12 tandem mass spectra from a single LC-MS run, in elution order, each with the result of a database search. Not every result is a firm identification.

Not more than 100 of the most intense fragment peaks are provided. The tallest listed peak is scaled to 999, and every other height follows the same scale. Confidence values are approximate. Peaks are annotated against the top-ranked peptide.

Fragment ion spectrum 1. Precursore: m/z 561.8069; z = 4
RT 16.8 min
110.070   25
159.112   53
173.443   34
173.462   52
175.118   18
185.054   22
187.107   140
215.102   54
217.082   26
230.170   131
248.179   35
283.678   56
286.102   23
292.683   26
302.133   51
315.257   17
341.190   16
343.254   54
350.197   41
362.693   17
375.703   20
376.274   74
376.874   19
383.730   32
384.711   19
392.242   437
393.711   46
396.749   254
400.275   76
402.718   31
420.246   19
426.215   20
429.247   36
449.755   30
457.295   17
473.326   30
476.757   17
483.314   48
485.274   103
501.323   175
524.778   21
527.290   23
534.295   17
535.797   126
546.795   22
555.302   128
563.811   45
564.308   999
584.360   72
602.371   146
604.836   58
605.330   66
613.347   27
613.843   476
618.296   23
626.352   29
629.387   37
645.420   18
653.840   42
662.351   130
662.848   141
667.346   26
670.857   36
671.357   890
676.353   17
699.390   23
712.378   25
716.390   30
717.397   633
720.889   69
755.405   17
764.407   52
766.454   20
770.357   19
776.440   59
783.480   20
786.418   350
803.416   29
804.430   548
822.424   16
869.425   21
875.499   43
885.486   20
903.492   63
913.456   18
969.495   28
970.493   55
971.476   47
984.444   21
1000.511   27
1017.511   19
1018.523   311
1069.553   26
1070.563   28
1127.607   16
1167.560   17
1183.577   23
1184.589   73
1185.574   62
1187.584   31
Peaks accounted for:
y8++: 564.308
y10++: 671.357
b5: 717.397
b6: 804.430
y9++: 613.843
y4++: 392.242
b6-H2O: 786.418
b8: 1018.523
b3: 501.323
b4: 602.371
y10-NH3++: 662.848
SV internal: 187.107
intact tag: 230.170
y10-H2O++: 662.351
y8-H2O++: 555.302
y7++: 535.797
y6++: 485.274
b2: 400.275
y1: 376.274
b4-H2O: 584.360
y11++: 720.889
y9-NH3++: 605.330
b7: 903.492
y9-H2O++: 604.836
VD internal: 215.102
b1: 343.254
SV-CO internal: 159.112
y12++: 764.407
DSV internal: 302.133
b3-H2O: 483.314
a7: 875.499
y3-NH3: 629.387
y4-NH3++: 383.730
a3: 473.326
y5++: 449.755
b8-H2O: 1000.511
TD internal: 217.082
imm. H: 110.070
y11-NH3++: 712.378
b5-H2O: 699.390
y7-NH3++: 527.290
b7-H2O: 885.486
y4: 783.480
y4-NH3: 766.454
y12-H2O++: 755.405
a1: 315.257
y6-NH3++: 476.757
y8: 1127.607
Match: (+229.16)-LGTTDSVDVGTADHNRK(+229.16), 0.99
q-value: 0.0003; Observed mass: 2243.198 Da

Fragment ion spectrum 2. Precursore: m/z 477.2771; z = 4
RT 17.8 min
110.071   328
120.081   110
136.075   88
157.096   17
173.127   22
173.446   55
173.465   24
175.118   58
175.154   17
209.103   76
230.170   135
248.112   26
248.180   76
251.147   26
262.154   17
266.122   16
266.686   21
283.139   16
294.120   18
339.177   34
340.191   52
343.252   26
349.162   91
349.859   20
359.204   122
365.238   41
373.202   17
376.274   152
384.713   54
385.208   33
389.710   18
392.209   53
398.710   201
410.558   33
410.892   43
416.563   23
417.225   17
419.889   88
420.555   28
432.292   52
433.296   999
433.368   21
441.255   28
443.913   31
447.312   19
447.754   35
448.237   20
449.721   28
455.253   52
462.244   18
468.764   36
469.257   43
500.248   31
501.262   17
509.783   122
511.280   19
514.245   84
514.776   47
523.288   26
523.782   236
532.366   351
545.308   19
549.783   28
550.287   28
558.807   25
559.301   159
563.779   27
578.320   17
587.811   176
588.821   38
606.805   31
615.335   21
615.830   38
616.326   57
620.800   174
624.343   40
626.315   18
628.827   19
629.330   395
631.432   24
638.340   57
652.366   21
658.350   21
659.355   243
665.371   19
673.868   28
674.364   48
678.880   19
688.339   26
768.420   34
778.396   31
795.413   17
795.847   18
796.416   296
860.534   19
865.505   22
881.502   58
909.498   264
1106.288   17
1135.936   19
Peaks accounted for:
y2: 433.296
b11-H2O++: 629.330
y3: 532.366
imm. H: 110.071
b6: 796.416
b7: 909.498
b5: 659.355
b8++: 523.782
b6++: 398.710
b10++: 587.811
b9++: 559.301
y1: 376.274
intact tag: 230.170
HA internal: 209.103
a7: 881.502
b11++: 638.340
b10+++: 392.209
b7++: 455.253
b8-H2O++: 514.776
a6: 768.420
b6-H2O: 778.396
b1: 343.252
y4: 631.432
y3++: 266.686
y7: 860.534
b6-H2O++: 389.710
b9+++: 373.202
VG internal: 157.096
Match: (+229.16)-LSGGDHIHAGTVVGK(+229.16), 0.99
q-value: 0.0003; Source protein: Ribulose bisphosphate carboxylase large chain (rbcL, O03042); Position in protein: 320-334; Observed mass: 1905.079 Da

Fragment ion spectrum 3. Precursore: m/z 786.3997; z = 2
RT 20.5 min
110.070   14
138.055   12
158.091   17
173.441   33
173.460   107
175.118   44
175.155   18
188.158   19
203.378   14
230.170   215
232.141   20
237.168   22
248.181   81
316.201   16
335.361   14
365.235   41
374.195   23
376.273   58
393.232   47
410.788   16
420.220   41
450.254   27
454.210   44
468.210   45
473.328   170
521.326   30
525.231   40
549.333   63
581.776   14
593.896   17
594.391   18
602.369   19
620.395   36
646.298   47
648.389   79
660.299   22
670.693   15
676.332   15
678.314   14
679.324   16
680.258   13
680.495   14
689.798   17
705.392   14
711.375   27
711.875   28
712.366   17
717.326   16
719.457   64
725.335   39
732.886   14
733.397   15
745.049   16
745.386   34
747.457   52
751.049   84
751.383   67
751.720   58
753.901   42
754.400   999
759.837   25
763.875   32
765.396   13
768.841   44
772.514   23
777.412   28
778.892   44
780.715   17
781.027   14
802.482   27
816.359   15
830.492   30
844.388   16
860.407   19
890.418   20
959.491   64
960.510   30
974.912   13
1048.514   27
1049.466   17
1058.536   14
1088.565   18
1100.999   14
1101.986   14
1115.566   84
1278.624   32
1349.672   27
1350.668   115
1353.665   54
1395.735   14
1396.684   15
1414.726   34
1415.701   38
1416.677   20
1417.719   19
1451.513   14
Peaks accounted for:
precursor-CH4SO++: 754.400
intact tag: 230.170
y11-CH4SO: 1115.566
b4: 648.389
b5: 747.457
b1: 393.232
y1: 175.118
y4: 420.220
a1: 365.235
a4: 620.395
b6-CH4SO: 830.492
a3: 521.326
b2: 450.254
y6-H2O: 660.299
y2: 232.141
y8-CH4SO: 860.407
y1-NH3: 158.091
y11-NH3++: 581.776
y6: 678.314
Match: (+229.16)-YGVVVM(+15.99)EESTGR, 0.90
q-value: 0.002; Source protein: Mannose-1-phosphate guanylyltransferase 1 (CYT1, O22287); Position in protein: 145-156; Observed mass: 1570.785 Da

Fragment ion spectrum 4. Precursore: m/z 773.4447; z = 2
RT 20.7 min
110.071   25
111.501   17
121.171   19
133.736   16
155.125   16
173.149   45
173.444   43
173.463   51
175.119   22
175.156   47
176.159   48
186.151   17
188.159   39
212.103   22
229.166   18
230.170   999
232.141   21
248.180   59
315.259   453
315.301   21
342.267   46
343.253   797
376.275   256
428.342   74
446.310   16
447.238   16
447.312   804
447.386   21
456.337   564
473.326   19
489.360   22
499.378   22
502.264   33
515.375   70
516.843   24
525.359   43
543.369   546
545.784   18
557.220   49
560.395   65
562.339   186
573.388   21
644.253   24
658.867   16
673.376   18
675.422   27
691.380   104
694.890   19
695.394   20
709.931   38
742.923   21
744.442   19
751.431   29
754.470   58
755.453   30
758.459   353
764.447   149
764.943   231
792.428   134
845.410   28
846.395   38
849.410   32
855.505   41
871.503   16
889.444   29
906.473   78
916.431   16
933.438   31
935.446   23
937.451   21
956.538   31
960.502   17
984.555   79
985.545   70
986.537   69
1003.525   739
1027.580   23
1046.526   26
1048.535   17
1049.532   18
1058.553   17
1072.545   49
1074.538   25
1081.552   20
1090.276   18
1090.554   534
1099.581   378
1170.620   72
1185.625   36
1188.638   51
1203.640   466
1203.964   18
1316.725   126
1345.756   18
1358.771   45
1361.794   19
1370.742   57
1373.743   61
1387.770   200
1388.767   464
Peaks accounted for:
intact tag: 230.170
y2: 447.312
b1: 343.253
y7: 1003.525
b2: 456.337
b3: 543.369
y8: 1090.554
y9: 1203.640
a1: 315.259
b8: 1099.581
y1: 376.275
precursor-H2O++ iso1: 764.943
y3: 562.339
precursor-H2O++: 764.447
y5: 792.428
y4: 691.380
b7: 984.555
y6: 906.473
a2: 428.342
b9: 1170.620
a3: 515.375
b5: 754.470
PNTED internal: 557.220
y8-H2O: 1072.545
b3-H2O: 525.359
b6: 855.505
y9-H2O: 1185.625
y7++: 502.264
y6-NH3: 889.444
PN internal: 212.103
y8++: 545.784
y4-H2O: 673.376
Match: (+229.16)-IISPNTEDAK(+229.16), 0.99
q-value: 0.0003; Observed mass: 1544.875 Da

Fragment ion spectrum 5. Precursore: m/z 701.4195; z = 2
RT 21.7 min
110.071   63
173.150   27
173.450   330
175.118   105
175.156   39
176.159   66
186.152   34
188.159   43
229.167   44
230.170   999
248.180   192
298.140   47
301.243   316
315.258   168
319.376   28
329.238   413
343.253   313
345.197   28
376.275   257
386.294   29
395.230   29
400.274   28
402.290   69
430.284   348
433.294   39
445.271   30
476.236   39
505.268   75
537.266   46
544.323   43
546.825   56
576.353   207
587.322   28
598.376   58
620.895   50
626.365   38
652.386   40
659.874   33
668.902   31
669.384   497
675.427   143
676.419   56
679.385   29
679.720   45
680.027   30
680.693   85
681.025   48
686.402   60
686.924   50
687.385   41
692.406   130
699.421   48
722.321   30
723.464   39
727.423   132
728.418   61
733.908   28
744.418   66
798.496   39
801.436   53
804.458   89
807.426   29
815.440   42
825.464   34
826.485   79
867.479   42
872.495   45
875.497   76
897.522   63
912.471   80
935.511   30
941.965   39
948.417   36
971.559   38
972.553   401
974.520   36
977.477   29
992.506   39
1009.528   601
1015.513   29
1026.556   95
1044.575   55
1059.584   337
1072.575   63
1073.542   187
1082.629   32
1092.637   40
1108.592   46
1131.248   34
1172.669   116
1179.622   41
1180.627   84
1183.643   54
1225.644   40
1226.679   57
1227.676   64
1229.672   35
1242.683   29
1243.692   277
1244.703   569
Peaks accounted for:
intact tag: 230.170
y7: 972.553
b2: 430.284
y8: 1059.584
b1: 343.253
y1: 376.275
y3: 576.353
a1: 315.258
y4: 675.427
b5: 727.423
precursor-H2O++: 692.406
b8: 1026.556
y5: 804.458
b6: 826.485
y6: 875.497
a2: 402.290
b7: 897.522
b4: 598.376
a5: 699.421
PAE internal: 298.140
Match: (+229.16)-LSPAEVAEK(+229.16), 0.99
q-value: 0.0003; Source protein: Glutamine-dependent NAD(+) synthetase (At1g55090, Q9C723); Position in protein: 626-634; Observed mass: 1400.824 Da

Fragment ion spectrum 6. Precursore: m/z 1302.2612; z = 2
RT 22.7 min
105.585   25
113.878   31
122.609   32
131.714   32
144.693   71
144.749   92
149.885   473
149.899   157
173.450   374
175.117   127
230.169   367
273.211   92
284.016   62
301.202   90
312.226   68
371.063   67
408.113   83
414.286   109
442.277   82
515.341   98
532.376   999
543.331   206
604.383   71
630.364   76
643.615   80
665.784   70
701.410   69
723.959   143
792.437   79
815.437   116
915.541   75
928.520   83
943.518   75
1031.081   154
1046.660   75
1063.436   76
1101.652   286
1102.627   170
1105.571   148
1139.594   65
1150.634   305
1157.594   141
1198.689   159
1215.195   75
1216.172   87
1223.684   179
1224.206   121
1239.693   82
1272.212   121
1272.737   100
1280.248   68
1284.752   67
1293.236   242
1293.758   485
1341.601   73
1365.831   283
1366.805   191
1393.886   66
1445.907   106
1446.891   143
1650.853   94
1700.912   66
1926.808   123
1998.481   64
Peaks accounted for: nothing assigned
Match: no confident match
Observed mass: 2602.508 Da

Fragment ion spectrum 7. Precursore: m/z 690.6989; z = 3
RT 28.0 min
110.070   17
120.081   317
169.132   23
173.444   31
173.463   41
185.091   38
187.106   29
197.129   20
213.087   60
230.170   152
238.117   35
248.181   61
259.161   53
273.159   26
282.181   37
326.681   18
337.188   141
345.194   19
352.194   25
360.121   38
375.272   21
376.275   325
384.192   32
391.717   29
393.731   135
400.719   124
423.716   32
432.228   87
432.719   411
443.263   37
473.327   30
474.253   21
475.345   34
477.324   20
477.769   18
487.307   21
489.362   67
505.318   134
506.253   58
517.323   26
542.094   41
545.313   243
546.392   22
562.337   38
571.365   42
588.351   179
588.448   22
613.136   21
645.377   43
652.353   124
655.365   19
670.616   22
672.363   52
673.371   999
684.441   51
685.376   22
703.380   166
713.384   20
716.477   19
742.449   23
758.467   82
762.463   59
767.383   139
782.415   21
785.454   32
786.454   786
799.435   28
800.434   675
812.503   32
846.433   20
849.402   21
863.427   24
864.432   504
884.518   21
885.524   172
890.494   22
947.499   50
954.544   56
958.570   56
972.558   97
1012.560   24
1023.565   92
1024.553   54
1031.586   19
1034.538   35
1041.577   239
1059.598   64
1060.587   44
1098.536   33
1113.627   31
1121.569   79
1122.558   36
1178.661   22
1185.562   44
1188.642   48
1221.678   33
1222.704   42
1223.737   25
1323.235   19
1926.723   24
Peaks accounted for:
b4: 673.371
b5: 786.454
y5-CH4SO: 800.434
y5: 864.432
y5++: 432.719
y1: 376.275
imm. F: 120.081
b3: 545.313
b8-H2O: 1041.577
y3-CH4SO: 588.351
b6: 885.524
y4-CH4SO: 703.380
intact tag: 230.170
y4: 767.383
y2: 505.318
y5-CH4SO++: 400.719
y3: 652.353
b7: 972.558
b2: 432.228
y8-CH4SO: 1121.569
PD internal: 213.087
y6++: 506.253
b7-H2O: 954.544
y6-CH4SO: 947.499
b9-H2O: 1188.642
y8: 1185.562
a4: 645.377
PD-CO internal: 185.091
PDM(+15.99) internal: 360.121
y7-CH4SO: 1034.538
y7: 1098.536
y5-H2O++: 423.716
y4++: 384.192
VS internal: 187.106
y4-CH4SO++: 352.194
y2-H2O: 487.307
y6-CH4SO++: 474.253
b1: 345.194
b4-H2O: 655.365
y3++: 326.681
Match: (+229.16)-DSIQIVSSFPDM(+15.99)EK(+229.16), 0.99
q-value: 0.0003; Observed mass: 2069.075 Da
Probable second peptide in the scan: (+229.16)-VIEIQAETPVSEAVK(+229.16) (3+, m/z 691.07): y2 475.345, b3 571.365, b5 812.503, y7 958.570, b8 1113.627

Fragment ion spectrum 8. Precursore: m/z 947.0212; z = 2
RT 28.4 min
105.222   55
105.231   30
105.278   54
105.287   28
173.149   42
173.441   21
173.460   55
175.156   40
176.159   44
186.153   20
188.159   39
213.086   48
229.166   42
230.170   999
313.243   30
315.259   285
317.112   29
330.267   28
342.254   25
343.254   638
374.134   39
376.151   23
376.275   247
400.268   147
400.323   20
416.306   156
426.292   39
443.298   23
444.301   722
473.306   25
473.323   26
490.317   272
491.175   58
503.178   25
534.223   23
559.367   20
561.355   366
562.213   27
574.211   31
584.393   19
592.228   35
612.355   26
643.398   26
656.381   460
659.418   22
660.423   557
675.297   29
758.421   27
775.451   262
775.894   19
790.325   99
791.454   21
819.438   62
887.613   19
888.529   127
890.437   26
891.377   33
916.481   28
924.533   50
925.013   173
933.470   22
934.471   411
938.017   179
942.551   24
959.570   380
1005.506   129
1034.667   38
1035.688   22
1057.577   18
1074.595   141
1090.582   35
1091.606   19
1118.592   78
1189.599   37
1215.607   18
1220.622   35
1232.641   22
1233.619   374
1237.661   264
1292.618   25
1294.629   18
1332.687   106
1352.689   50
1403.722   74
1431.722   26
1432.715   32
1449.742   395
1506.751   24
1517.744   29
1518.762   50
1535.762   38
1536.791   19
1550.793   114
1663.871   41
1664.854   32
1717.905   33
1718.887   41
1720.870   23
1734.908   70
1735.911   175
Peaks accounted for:
intact tag: 230.170
b2: 444.301
b1: 343.254
y4: 660.423
b4: 656.381
b6: 934.471
y11: 1449.742
y7: 959.570
b9: 1233.619
y3: 561.355
a1: 315.259
y2: 490.317
y9: 1237.661
y5: 775.451
y1: 376.275
precursor-H2O++: 938.017
a2: 416.306
y8: 1074.595
b7: 1005.506
y6: 888.529
y12: 1550.793
b10: 1332.687
b8: 1118.592
b11: 1403.722
b5: 819.438
PDYD internal: 491.175
y10: 1352.689
PD internal: 213.086
b2-H2O: 426.292
y11-NH3: 1432.715
PDYDAL internal: 675.297
y5-NH3: 758.421
PDYDA internal: 562.213
y4-NH3: 643.398
y11-H2O: 1431.722
y7-NH3: 942.551
PDY internal: 376.151
a5: 791.454
y12++: 775.894
y8-NH3: 1057.577
b9-H2O: 1215.607
Match: (+229.16)-LTPDYDALDVANK(+229.16), 0.99
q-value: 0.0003; Observed mass: 1892.028 Da

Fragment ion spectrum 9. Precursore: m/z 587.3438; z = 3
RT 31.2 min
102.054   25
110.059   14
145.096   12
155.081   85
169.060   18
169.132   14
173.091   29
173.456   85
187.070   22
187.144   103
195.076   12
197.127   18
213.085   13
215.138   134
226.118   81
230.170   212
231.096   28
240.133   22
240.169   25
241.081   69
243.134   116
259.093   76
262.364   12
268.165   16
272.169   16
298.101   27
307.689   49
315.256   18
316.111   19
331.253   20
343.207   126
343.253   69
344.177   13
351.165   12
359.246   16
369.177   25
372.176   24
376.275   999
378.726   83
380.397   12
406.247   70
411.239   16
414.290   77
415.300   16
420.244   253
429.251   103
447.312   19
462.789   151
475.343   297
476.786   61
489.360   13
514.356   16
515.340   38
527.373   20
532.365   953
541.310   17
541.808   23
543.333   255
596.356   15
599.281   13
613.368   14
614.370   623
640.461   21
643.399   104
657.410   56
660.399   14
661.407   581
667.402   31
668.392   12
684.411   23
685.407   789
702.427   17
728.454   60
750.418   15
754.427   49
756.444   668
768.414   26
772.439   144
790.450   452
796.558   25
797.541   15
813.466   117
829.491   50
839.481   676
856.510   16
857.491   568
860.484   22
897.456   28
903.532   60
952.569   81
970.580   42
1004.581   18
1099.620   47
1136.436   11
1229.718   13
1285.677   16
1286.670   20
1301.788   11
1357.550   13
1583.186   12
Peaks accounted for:
y1: 376.275
y3: 532.365
b5: 685.407
b7-H2O: 839.481
b6: 756.444
b4: 614.370
y4: 661.407
b7: 857.491
y5: 790.450
y2: 475.343
b3: 543.333
intact tag: 230.170
y5-H2O: 772.439
TL internal: 215.138
LE internal: 243.134
y4-H2O: 643.399
TL-CO internal: 187.144
AT-H2O internal: 155.081
b8-H2O: 952.569
b2: 414.290
EE internal: 259.093
b1: 343.253
EE-H2O internal: 241.081
a6: 728.454
y6: 903.532
a5: 657.410
a7: 829.491
b9: 1099.620
b8: 970.580
a3: 515.340
b5-H2O: 667.402
AT internal: 173.091
EE-CO internal: 231.096
EEG-H2O internal: 298.101
imm. E: 102.054
LEE internal: 372.176
EG internal: 187.070
b11 iso1: 1286.670
EEG internal: 316.111
TL-H2O internal: 197.127
EG-H2O internal: 169.060
a1: 315.256
y7: 1004.581
y3-H2O: 514.356
b11: 1285.677
y1-NH3: 359.246
b4-H2O: 596.356
AT-CO internal: 145.096
Match: (+229.16)-LAEAAATLEEGVK(+229.16), 0.99
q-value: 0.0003; Observed mass: 1759.010 Da

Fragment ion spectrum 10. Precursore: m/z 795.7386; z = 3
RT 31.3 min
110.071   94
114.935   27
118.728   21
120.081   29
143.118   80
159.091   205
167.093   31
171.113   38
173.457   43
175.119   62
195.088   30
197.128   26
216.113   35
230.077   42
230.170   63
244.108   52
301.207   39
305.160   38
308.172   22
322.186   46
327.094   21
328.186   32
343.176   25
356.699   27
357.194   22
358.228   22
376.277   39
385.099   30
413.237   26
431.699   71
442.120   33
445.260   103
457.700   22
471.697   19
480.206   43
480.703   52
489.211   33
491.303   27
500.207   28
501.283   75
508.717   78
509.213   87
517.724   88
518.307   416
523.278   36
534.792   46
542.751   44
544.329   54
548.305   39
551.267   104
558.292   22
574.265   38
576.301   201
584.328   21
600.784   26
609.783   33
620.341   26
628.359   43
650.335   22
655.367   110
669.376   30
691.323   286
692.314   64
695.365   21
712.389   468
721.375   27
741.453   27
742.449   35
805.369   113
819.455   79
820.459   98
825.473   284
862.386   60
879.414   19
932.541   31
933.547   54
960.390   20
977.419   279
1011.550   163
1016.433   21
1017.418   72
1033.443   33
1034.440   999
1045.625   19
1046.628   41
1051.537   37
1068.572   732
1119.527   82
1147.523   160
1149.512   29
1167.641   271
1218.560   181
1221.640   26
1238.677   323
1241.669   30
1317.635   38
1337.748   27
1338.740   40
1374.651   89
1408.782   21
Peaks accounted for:
b9: 1034.440
y9: 1068.572
y6: 712.389
y4: 518.307
y11: 1238.677
b5: 691.323
y7: 825.473
b8: 977.419
y10: 1167.641
imm. W: 159.091
b4: 576.301
b11: 1218.560
y8: 1011.550
b10: 1147.523
b6: 805.369
y5: 655.367
b3: 445.260
imm. H: 110.071
b13: 1374.651
a10: 1119.527
GI-CO internal: 143.118
y4-NH3: 501.283
b9-NH3: 1017.418
intact tag: 230.170
y1: 175.119
b7: 862.386
GW internal: 244.108
y9++: 534.792
y2: 322.186
DN internal: 230.077
a4: 548.305
b1: 301.207
y2-NH3: 305.160
b12: 1317.635
GI internal: 171.113
y9-NH3: 1051.537
GW-CO internal: 216.113
y5++: 328.186
GH-CO internal: 167.093
GH internal: 195.088
imm. F: 120.081
y6++: 356.699
y7++: 413.237
y11-NH3: 1221.640
PV internal: 197.128
VGW internal: 343.176
GWL internal: 357.194
LGH internal: 308.172
b4-H2O: 558.292
b2: 358.228
y13: 1408.782
y10++: 584.328
b9-H2O: 1016.433
y6-NH3: 695.365
b8-NH3: 960.390
Match: (+229.16)-AGSMDNGDGIAVGWLGHPVFR, 0.99
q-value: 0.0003; Source protein: Photosystem II CP47 reaction center protein (psbB, P56777); Position in protein: 327-347; Observed mass: 2384.194 Da

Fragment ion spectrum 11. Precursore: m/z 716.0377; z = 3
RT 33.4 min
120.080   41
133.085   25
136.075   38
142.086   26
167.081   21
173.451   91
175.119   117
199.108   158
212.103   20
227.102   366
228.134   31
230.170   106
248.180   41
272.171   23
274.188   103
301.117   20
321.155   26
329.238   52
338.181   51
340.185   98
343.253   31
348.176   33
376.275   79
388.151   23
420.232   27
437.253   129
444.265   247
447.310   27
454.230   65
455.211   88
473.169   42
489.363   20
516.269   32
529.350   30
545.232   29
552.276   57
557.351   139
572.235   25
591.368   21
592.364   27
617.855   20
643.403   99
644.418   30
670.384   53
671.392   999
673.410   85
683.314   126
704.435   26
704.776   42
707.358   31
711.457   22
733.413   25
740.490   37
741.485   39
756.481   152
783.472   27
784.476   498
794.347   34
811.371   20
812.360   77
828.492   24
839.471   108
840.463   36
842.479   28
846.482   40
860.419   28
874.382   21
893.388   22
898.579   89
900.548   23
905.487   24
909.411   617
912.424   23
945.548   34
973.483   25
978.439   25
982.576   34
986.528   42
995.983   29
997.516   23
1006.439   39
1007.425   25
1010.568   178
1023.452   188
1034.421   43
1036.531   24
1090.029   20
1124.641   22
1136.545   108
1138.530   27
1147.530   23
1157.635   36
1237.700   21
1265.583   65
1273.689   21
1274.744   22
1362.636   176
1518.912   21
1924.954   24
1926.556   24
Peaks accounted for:
b4: 671.392
y7: 909.411
b5: 784.476
PE internal: 227.102
b2: 444.265
y8: 1023.452
b7: 1010.568
y11: 1362.636
PE-CO internal: 199.108
a5: 756.481
b3: 557.351
y3: 437.253
y5: 683.314
y1: 175.119
y9: 1136.545
intact tag: 230.170
IPE internal: 340.185
y7++: 455.211
y6: 812.360
NIPE internal: 454.230
y10: 1265.583
y4: 552.276
b1: 329.238
y2: 338.181
PEMD internal: 473.169
y8-NH3: 1006.439
imm. Y: 136.075
y6-H2O: 794.347
a7: 982.576
IN internal: 228.134
a3: 529.350
y2-NH3: 321.155
PEMDV internal: 572.235
b9: 1237.700
NP internal: 212.103
Match: (+229.16)-VDINIPELNPEMDVYR, 0.99
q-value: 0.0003; Observed mass: 2145.091 Da

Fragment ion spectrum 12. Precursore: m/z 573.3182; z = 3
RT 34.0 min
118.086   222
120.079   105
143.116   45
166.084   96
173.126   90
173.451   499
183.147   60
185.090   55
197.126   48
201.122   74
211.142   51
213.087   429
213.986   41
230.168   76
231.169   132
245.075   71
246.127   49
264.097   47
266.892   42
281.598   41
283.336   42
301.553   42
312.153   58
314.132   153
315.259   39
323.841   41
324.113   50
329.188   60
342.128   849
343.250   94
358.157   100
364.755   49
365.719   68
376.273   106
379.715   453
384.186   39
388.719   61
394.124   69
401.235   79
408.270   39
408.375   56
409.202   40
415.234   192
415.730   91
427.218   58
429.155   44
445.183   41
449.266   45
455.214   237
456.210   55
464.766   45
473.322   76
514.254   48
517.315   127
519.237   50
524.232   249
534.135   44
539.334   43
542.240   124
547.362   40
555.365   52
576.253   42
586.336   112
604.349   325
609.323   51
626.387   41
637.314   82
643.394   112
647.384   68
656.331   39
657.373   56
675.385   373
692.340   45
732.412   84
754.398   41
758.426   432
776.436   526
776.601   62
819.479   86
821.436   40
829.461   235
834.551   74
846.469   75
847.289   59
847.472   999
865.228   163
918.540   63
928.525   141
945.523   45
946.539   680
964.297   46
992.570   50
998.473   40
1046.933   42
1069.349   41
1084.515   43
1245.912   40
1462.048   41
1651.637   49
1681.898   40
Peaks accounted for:
b7: 847.472
PDE internal: 342.128
b8: 946.539
b6: 776.436
b6-H2O: 758.426
b5: 675.385
b4: 604.349
PDEL internal: 455.214
b7-H2O: 829.461
y1: 118.086
b8-H2O: 928.525
y2: 231.169
b3: 517.315
PDELS internal: 542.240
b4-H2O: 586.336
DEL internal: 358.157
b1: 343.250
a7: 819.479
intact tag: 230.168
a8: 918.540
VPD internal: 312.153
b5-H2O: 657.373
y7-H2O: 754.398
a1: 315.259
Match: (+229.16)-LSSSATAVPDELSLV, 0.99
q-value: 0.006; Observed mass: 1716.933 Da

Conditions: Material from Arabidopsis thaliana was analysed. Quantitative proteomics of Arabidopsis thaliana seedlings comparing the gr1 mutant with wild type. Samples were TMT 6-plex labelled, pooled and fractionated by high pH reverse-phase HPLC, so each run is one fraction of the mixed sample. Sample details: material: seedling. The digest was prepared with trypsin. Fragment spectra were generated by HCD and measured on Q Exactive.